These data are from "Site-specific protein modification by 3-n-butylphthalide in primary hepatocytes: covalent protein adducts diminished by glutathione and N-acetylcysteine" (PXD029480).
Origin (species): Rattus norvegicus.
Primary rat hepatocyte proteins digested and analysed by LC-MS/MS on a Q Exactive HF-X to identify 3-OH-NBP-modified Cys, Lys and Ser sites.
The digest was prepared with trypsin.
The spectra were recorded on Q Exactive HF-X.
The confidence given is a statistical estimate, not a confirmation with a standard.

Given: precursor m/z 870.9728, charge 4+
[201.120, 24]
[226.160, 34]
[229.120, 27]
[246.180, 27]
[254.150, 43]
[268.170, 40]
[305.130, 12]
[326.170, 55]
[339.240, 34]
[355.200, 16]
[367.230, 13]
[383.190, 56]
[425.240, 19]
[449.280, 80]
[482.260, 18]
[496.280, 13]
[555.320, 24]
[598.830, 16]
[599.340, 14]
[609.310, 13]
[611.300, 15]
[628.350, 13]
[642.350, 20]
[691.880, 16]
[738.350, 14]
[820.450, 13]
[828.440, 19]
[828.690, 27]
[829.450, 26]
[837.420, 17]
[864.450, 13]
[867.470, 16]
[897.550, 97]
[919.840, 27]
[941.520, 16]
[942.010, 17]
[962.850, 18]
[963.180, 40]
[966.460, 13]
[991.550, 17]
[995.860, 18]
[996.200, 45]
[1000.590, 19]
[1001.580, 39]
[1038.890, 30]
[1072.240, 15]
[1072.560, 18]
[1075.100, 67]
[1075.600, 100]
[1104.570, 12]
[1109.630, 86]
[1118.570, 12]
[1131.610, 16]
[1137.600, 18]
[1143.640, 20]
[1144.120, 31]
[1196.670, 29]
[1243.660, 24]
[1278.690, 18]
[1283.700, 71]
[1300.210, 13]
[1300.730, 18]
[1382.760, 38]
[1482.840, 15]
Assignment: IGPVEVESALAEHPAVLESAVVSSPDPIRGEVVK (confidence 99%)
Elemental formula: C154H254N40O51; Calculated monoisotopic mass: 3479.8512 Da; Explained intensity: 73%; Backbone bonds with an ion: 18 of 33; Observed mass: 3479.862 Da; Residues the ladder does not order: I1-G2, S8-A9, A11-E12, P14-V16, L17-E18, S19-V21, P25-D26, P27-V32, V33-K34
Peak identities:
mz,ion
229.120,int. VE
246.180,y2
254.150,int. GPV
268.170,b3
326.170,int. PVE
339.240,a4
367.230,b4
383.190,int. GPVE
425.240,int. PVEV
449.280,y8 2+
496.280,b5
555.320,y10 2+
598.830,y11 2+
642.350,y12 2+
691.880,y13 2+
820.450,y16 2+
828.440,y32 4+
828.690,y32 4+ iso1
829.450,y24 3+
864.450,b9-H2O
897.550,y8
919.840,y27 3+
941.520,y18 2+
962.850,y28 3+
963.180,y28 3+ iso1
995.860,y29 3+
996.200,y29 3+ iso1
1038.890,y30 3+
1075.100,y21 2+
1075.600,y21 2+ iso1
1109.630,y10
1143.640,y22 2+
1196.670,y11
1243.660,y24 2+
1283.700,y12
1300.210,y25 2+
1382.760,y13